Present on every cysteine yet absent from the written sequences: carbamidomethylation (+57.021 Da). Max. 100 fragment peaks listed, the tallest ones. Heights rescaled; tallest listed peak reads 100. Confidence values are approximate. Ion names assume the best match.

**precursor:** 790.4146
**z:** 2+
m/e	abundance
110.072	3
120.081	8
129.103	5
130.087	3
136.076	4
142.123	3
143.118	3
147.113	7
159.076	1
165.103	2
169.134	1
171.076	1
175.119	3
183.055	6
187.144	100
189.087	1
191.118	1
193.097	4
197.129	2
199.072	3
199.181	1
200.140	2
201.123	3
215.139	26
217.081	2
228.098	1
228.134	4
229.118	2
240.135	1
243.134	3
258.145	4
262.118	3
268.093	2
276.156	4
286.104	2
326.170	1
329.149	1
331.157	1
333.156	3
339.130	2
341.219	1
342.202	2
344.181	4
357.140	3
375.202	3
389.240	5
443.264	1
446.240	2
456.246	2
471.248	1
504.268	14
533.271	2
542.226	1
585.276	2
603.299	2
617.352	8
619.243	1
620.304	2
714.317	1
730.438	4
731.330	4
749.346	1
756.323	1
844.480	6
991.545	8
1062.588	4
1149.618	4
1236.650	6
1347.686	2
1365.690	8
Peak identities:
120.08  imm(F)
129.10  y_1-H2O+
130.09  y_1-NH3+
147.11  y_1+
159.08  internal SA
187.14  a_2+
189.09  internal ES-CO
197.13  b_2-H2O+
199.07  internal ES-H2O
200.14  internal NL-CO
201.12  internal ID-CO
215.14  b_2+
217.08  internal ES
228.13  internal NL
229.12  internal ID
243.13  internal IE
258.15  y_2-H2O+
262.12  internal FN
276.16  y_2+
326.17  b_3-H2O+
333.16  internal AFN
341.22  internal NLI
342.20  internal LID
344.18  b_3+
375.20  internal FNL
389.24  y_3+
446.24  internal AFNL
456.25  internal NLID
471.25  internal IDLE
504.27  y_4+
617.35  y_5+
730.44  y_6+
844.48  y_7+
991.55  y_8+
1062.59  y_9+
1149.62  y_10+
1236.65  y_11+
1347.69  y_12-H2O+
1365.69  y_12+
Best match: TIESSAFNLIDLEK (very high, 99%)
Calculated mass: 1578.8141 Da; Matched intensity: 81%; Bond coverage: 12 of 13; Neutral mass: 1578.815 Da

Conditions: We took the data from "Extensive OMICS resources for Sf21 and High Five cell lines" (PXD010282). Species listed for the study: Spodoptera frugiperda and Trichoplusia ni. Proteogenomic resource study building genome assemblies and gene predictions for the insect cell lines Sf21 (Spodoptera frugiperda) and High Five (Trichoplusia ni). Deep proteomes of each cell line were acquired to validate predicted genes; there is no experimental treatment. Recorded for this sample: strain: Sf21; material: cells; extract: tryptic peptides, high pH reversed-phase prefractionated; method: MaxQuant Andromeda peak list, HCD FTMS. Enzyme: trypsin. These are deconvoluted peaks, so an ion of higher charge, the precursor included, can appear at its 1+ m/z.